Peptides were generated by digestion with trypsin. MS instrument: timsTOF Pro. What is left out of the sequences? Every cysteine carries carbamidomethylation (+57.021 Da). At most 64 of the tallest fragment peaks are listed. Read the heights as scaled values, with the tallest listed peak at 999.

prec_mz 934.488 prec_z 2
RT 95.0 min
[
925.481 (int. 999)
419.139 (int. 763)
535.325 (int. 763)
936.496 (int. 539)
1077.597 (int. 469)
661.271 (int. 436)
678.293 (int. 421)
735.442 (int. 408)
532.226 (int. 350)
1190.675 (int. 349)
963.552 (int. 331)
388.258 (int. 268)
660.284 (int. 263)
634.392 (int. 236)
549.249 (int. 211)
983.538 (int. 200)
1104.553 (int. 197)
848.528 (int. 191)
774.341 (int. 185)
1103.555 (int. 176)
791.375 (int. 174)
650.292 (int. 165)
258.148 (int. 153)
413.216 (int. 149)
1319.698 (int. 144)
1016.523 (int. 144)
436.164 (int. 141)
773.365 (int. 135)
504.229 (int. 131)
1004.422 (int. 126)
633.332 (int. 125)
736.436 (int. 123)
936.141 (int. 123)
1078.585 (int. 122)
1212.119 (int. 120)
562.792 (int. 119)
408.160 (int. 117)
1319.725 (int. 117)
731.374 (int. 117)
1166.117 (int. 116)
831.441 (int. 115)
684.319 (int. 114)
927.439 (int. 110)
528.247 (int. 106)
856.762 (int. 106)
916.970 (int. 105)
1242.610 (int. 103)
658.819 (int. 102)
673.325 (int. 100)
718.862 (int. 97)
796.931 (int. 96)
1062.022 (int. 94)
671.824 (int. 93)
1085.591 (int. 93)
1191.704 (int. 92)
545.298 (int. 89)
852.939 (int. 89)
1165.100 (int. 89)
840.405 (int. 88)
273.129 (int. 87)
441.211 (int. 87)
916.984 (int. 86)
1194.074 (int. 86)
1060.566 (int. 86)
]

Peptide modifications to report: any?
No modifications to list.

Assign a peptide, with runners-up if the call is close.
{"QFCLELNDLTVFLQK": 0.99}

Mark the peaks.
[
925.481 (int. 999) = precursor-H2O++
419.139 (int. 763) = b3-NH3+
535.325 (int. 763) = y4+
936.496 (int. 539) = ?
1077.597 (int. 469) = y9+
661.271 (int. 436) = b5-NH3+
678.293 (int. 421) = b5+
735.442 (int. 408) = y6+
532.226 (int. 350) = b4-NH3+
1190.675 (int. 349) = y10+
963.552 (int. 331) = y8+
388.258 (int. 268) = y3+
660.284 (int. 263) = b5-H2O+
634.392 (int. 236) = y5+
549.249 (int. 211) = b4+
983.538 (int. 200) = ?
1104.553 (int. 197) = ?
848.528 (int. 191) = y7+
774.341 (int. 185) = b6-NH3+
1103.555 (int. 176) = ?
791.375 (int. 174) = b6+
650.292 (int. 165) = ?
258.148 (int. 153) = y2-NH3+
413.216 (int. 149) = ?
1319.698 (int. 144) = ?
1016.523 (int. 144) = ?
436.164 (int. 141) = b3+
773.365 (int. 135) = b6-H2O+
504.229 (int. 131) = ?
1004.422 (int. 126) = ?
633.332 (int. 125) = ?
736.436 (int. 123) = ?
936.141 (int. 123) = ?
1078.585 (int. 122) = ?
1212.119 (int. 120) = ?
562.792 (int. 119) = ?
408.160 (int. 117) = ?
1319.725 (int. 117) = y11+
731.374 (int. 117) = ?
1166.117 (int. 116) = ?
831.441 (int. 115) = ?
684.319 (int. 114) = ?
927.439 (int. 110) = ?
528.247 (int. 106) = ?
856.762 (int. 106) = ?
916.970 (int. 105) = ?
1242.610 (int. 103) = ?
658.819 (int. 102) = ?
673.325 (int. 100) = ?
718.862 (int. 97) = ?
796.931 (int. 96) = y13++
1062.022 (int. 94) = ?
671.824 (int. 93) = ?
1085.591 (int. 93) = ?
1191.704 (int. 92) = ?
545.298 (int. 89) = ?
852.939 (int. 89) = ?
1165.100 (int. 89) = ?
840.405 (int. 88) = ?
273.129 (int. 87) = ?
441.211 (int. 87) = ?
916.984 (int. 86) = ?
1194.074 (int. 86) = ?
1060.566 (int. 86) = y9-NH3+
]
Probable co-eluting peptide: MFELELSWVGQLNDGK, 2+, precursor 933.46. Ions: b3+ (408.160) | y7+ (731.374) | y9+ (1016.523) | y10+ (1103.555)